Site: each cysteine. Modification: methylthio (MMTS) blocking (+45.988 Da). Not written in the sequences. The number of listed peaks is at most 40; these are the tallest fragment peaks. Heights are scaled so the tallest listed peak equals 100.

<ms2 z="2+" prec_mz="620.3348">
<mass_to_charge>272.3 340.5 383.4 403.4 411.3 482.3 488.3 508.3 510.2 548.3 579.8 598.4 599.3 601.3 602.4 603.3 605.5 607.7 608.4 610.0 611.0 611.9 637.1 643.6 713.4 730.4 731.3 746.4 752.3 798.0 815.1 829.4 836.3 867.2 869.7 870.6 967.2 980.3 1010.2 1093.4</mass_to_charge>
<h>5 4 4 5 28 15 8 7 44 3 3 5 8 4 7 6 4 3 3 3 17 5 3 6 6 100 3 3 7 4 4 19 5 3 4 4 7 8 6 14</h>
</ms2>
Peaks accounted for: y4 488.3 | y6 +NQ 730.4 | y7 +V 829.4 | y9^2 +DA 508.3 | b4 411.3 | b5 +V 510.2 | b7 +NQ 752.3 | b8 +D 867.2 | b9 +L 980.3 | b10 +L 1093.4 | y5-H2O 598.4 | y5-NH3 599.3 | y6-NH3 713.4 | a5 482.3 | precursor-H2O^2 611.0 | y6+i 731.3
Top hit: (pyro)-QLDAVNQDLLK
Confidence: near certain, 99%
Modified residues: cyclisation to pyroglutamate on the N-terminus; Elemental formula: C54H90N14O19; Calculated monoisotopic mass: 1238.6507 Da; Matched intensity: 74%; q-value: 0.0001; Protein match: Oligomycin sensitivity conferral protein (BEMITA_LOCUS4477, A0A9P0A8A5); Residues: 49-59; Taxon: Bemisia tabaci; Measured neutral mass: 1238.655 Da

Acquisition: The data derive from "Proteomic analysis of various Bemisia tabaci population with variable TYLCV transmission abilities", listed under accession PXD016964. Source organism: Bemisia tabaci. The sample: material: whole adult insects; medium: cotton seedlings. Digestion was done with trypsin. Spectrometer: LTQ Orbitrap Velos. Low-resolution MS/MS; allow 0.5 m/z on fragment masses.